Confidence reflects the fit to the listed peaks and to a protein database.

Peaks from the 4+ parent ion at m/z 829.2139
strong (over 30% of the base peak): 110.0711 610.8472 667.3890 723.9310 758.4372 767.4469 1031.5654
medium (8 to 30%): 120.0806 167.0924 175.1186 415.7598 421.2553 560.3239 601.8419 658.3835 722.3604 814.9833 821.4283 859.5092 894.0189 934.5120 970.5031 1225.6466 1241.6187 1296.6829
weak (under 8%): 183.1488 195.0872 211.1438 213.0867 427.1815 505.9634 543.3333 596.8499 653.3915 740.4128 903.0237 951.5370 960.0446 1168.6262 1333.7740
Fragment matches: 175.12 is y1, 421.26 is y3, 722.36 is y5, 821.43 is y6, 934.51 is y7, 1031.57 is y8, 1168.63 is y9, 1225.65 is y10, 1296.68 is y11, 415.76 is b3++, 560.32 is b6++, 610.85 is b7++, 1333.77 is b8, 667.39 is b8++, 723.93 is b9++, 767.45 is b10++, 859.51 is b12++, 903.02 is b13++, 960.04 is b14++, 601.84 is b7-H2O++, 658.38 is b8-H2O++, 758.44 is b10-H2O++, 814.98 is b11-H2O++, 894.02 is b13-H2O++, 951.54 is b14-NH3++, 167.09 is int. GH-CO, 183.15 is int. PL-CO, 195.09 is int. GH, 211.14 is int. PL, 110.07 is immonium H, 120.08 is immonium F
Hits:
* [TMT6plex]-K[TMT6plex]QDTTSTIISIASNVAGHPLVWDFVR, 0.99
Calculated monoisotopic mass: 3312.8236 Da
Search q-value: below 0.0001
Source protein: Aminopeptidase N (Anpep, P97449)
Position in protein: 855-880
Order taken from the database: K1-D3, T4-S6, I11-A12, W22-D23, F24-V25

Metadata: Species: Mus musculus. Experimental condition: strain: C57BL/6N; sex: male and female mixed in TMT set. Enzymatic digestion was performed using trypsin. MS2 spectra: HCD, acquired on Orbitrap Exploris 240.